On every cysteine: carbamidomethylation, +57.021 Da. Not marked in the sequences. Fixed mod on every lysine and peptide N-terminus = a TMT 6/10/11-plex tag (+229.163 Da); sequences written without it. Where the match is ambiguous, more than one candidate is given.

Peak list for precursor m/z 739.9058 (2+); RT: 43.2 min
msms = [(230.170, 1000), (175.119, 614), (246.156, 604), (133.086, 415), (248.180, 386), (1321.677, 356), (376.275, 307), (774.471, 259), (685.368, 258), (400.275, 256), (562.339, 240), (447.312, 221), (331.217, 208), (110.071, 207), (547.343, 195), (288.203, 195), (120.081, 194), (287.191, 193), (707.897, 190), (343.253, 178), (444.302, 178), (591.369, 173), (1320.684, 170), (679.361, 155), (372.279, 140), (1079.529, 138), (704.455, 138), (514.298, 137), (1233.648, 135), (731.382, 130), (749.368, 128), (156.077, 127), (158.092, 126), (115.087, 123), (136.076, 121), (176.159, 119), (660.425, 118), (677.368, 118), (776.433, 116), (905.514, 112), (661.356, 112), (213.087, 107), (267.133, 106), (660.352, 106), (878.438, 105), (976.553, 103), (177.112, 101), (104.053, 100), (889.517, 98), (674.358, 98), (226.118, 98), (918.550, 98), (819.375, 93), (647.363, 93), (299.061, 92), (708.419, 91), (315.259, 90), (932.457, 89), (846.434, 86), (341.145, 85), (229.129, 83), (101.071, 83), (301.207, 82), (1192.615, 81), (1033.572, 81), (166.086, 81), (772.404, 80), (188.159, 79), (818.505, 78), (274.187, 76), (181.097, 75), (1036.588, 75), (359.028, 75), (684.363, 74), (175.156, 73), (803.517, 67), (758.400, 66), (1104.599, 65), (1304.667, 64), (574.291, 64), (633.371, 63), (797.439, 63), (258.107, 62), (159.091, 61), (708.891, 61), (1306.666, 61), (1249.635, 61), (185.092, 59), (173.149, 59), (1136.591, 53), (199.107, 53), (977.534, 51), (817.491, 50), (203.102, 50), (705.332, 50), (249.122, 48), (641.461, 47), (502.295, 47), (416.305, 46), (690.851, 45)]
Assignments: 175.119 y1, 246.156 y2, 574.291 y5, 705.332 y6, 819.375 y7, 932.457 y8, 1079.529 y9, 1192.615 y10, 287.191 b1, 400.275 b2, 547.343 b3, 660.425 b4, 774.471 b5, 905.514 b6, 976.553 b7, 1104.599 b8, 1233.648 b9, 1304.667 b10, 158.092 y1-NH3, 229.129 y2-NH3, 372.279 a2, 731.382 p-NH3 2+, 101.071 imm Q, 104.053 imm M, 120.081 imm F, 230.170 cleaved tag
Sequence: GLFLNMAQEAR, probability 99%
PTMs: only the fixed ones | Precursor error: +3.8 ppm | Matched intensity: 37% | Cleavages seen: 10 of 10 | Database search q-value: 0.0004 | Protein match: Ribose-5-phosphate isomerase A (rpiA, A0ABX6NJ92) | Taxon: Oceanidesulfovibrio marinus | Neutral mass: 1477.797 Da

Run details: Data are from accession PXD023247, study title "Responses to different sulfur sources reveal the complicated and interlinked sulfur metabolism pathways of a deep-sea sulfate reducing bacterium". Sample from Oceanidesulfovibrio marinus. Proteins were cut into peptides with trypsin. The instrument in this experiment was Q Exactive Plus; ions were fragmented by HCD.